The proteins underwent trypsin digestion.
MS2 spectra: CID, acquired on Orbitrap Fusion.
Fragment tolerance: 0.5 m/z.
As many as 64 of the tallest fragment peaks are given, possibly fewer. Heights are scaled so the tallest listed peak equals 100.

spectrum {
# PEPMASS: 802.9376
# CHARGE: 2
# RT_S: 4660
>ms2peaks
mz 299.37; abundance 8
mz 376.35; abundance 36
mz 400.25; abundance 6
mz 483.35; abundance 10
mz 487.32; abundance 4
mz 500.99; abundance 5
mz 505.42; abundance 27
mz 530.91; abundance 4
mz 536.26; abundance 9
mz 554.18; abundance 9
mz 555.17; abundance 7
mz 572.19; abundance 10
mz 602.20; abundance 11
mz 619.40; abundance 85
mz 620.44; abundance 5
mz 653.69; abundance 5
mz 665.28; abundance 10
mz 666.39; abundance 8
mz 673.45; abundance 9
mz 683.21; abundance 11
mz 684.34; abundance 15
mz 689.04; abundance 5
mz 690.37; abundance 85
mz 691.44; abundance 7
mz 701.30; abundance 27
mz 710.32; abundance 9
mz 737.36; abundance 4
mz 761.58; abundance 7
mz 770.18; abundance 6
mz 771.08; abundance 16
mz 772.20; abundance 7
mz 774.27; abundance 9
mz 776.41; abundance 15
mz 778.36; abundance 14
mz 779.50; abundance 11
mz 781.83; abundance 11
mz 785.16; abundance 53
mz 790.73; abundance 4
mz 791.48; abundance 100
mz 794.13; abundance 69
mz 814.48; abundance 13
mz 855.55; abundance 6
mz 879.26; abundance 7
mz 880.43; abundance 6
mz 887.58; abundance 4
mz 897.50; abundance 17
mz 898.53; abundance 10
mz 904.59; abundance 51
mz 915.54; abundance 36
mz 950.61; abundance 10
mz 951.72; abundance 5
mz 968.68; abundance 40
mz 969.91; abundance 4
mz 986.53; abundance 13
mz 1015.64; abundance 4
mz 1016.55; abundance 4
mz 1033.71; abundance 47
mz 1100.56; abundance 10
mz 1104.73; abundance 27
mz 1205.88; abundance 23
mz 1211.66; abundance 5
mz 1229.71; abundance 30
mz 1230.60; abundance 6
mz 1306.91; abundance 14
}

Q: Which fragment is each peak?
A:
- y5, 791.48
- y3, 619.40
- y4, 690.37
- precursor-H2O(2+), 794.13
- y6, 904.59
- y7, 1033.71
- y1, 376.35
- b9, 915.54
- b12, 1229.71
- b7, 701.30
- y8, 1104.73
- y2, 505.42
- y9, 1205.88
- b9-H2O, 897.50
- b7-NH3, 684.34
- y10, 1306.91
- b10, 986.53
- b8, 814.48
- b5-H2O, 483.35
- b11, 1100.56
- y4-NH3 or a7, 673.45
- b3, 299.37
- y4 iso1, 691.44
- b12 iso1, 1230.60
- b4, 400.25
- b12-H2O, 1211.66
- y3 iso1, 620.44
- y7-H2O, 1015.64
- y2-H2O, 487.32

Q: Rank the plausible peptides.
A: NALTTAELTANEK[TMT6plex] - 0.99

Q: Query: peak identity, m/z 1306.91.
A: m/z 1306.91 is identified as y10, representing the last 10 residues (TTAELTANEK), charge 1+.